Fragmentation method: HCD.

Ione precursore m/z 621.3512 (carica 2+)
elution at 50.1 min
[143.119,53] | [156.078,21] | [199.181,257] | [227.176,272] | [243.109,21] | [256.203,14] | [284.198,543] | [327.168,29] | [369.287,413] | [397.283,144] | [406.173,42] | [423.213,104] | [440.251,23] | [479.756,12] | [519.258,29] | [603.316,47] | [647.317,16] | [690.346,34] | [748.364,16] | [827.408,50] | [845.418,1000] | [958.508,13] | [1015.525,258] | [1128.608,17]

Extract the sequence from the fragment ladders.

Precursor m/z = 621.3512, charge = 2+, neutral mass = 1240.688 Da.

y series, read from the C-terminus, starting from water plus a proton (19.018):
y1 156.078: +137.060 = H
y2 243.109: +87.031 = S
y3 406.173: +163.064 = Y
y4 519.258: +113.085 = L/I
y5 647.317: +128.059 = Q
y6 748.364: +101.047 = T
y7 845.418: +97.054 = P
y8 958.508: +113.090 = L/I
y9 1015.525: +57.017 = G
y10 1128.608: +113.083 = L/I
Step from the final y ion to the whole peptide (MH+): 113.09 = L/I

The b ladder begins at 1.007 (a proton) and is read from the N-terminus:
b2 227.176: +226.169 = possibly L/I + L/I
b3 284.198: +57.022 = G
b4 397.283: +113.085 = L/I

We match the spectrum to ILGIPTQLYSH, calculated mass 1240.682 Da. Caveat: nothing in these steps tells L from I.

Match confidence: 99%
Assigned peaks: y1 = 156.08; a2 = 199.18; b2 = 227.18; y2 = 243.11; a3 = 256.20; b3 = 284.20; internal PTQ = 327.17; a4 = 369.29; b4 = 397.28; y3 = 406.17; y7^2 = 423.21; internal IPTQ = 440.25; y8^2 = 479.76; y4 = 519.26; internal PTQLY = 603.32; y5 = 647.32; internal PTQLYS = 690.35; y6 = 748.36; y7-18 = 827.41; y7 = 845.42; y8 = 958.51; y9 = 1015.53; y10 = 1128.61